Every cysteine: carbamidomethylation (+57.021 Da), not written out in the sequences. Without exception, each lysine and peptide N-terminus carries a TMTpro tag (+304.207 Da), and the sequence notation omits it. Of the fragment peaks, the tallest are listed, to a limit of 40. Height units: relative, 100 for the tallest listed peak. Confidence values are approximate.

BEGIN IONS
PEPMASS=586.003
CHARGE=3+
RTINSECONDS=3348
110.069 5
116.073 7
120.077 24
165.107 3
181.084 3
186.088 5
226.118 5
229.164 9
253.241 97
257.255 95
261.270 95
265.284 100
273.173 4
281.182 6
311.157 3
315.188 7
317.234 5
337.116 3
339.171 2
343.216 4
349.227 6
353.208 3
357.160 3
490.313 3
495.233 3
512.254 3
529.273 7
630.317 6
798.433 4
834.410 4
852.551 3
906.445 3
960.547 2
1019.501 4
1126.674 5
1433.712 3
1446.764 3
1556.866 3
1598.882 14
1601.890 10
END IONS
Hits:
* KNAGFTPQER 90%
Modifications: only the fixed ones
Chemical formula: C65[13C]14H128N18[15N]4O22
Monoisotopic mass: 1754.9925 Da
Explained intensity: 6%
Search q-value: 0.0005
Protein: DNA repair nuclease/redox regulator APEX1 (APE, Q9Z2J2)
Protein's organism: Cricetulus griseus
Neutral mass: 1754.987 Da
Residues the ladder does not order: N2-A3, P7-R10
Interpreted peaks: 490.313 is b4++, 512.254 is y4-NH3, 529.273 is y4, 630.317 is y5, 834.410 is y7, 1019.501 is y9, 1126.674 is b5

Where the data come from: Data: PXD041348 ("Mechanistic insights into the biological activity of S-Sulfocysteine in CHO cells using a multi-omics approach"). The sample is from Cricetulus griseus. The sample: run type: fraction series; strain: CHO-K1 GS; material: cells; extract: tryptic peptides, high pH reversed-phase fraction; fraction: fraction 3. Peptides were produced with trypsin as the protease. Note that the instrument was timsTOF Pro.